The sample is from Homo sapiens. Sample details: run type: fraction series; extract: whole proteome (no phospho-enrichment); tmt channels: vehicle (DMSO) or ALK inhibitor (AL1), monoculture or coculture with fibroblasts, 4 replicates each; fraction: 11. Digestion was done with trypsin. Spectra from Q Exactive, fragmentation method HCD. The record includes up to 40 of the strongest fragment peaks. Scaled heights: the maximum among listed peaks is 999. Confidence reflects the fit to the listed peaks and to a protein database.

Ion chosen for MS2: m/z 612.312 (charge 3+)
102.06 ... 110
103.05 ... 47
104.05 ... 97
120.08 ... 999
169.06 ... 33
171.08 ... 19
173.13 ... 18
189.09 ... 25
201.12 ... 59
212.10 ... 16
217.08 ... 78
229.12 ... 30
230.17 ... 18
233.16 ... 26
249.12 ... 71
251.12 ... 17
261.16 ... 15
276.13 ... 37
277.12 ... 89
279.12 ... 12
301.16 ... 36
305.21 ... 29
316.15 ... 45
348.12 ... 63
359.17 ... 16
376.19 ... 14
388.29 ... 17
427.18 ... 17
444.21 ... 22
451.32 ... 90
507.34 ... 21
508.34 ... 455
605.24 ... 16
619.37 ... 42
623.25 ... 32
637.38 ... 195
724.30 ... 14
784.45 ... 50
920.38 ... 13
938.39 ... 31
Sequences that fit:
  TDMFQTVDLFEGK(tmtpro): 0.99
Modifications: a TMTpro tag on K13
Chemical formula: C76[13C]7H128N16[15N]2O26S
Theoretical neutral mass: 1833.9143 Da
From protein: Transgelin (TAGLN, Q01995)
Protein positions: 109-121
Taxon: Homo sapiens
Neutral mass: 1833.914 Da
Interpreted peaks:
102.06 ... 110 "imm. E"
103.05 ... 47 "unknown"
104.05 ... 97 "imm. M"
120.08 ... 999 "imm. F"
169.06 ... 33 "unknown"
171.08 ... 19 "unknown"
173.13 ... 18 "internal TV-28"
189.09 ... 25 "a2"
201.12 ... 59 "internal TV"
212.10 ... 16 "unknown"
217.08 ... 78 "b2"
229.12 ... 30 "internal DL"
230.17 ... 18 "unknown"
233.16 ... 26 "internal LF-28"
249.12 ... 71 "internal FE-28"
251.12 ... 17 "internal MF-28"
261.16 ... 15 "internal LF"
276.13 ... 37 "internal FQ"
277.12 ... 89 "internal FE"
279.12 ... 12 "internal MF"
301.16 ... 36 "unknown"
305.21 ... 29 "intact tag"
316.15 ... 45 "internal TVD"
348.12 ... 63 "b3"
359.17 ... 16 "unknown"
376.19 ... 14 "internal DLF"
388.29 ... 17 "unknown"
427.18 ... 17 "unknown"
444.21 ... 22 "internal QTVD"
451.32 ... 90 "y1"
507.34 ... 21 "unknown"
508.34 ... 455 "y2"
605.24 ... 16 "b5-18"
619.37 ... 42 "y3-18"
623.25 ... 32 "b5"
637.38 ... 195 "y3"
724.30 ... 14 "b6"
784.45 ... 50 "y4"
920.38 ... 13 "b8-18"
938.39 ... 31 "b8"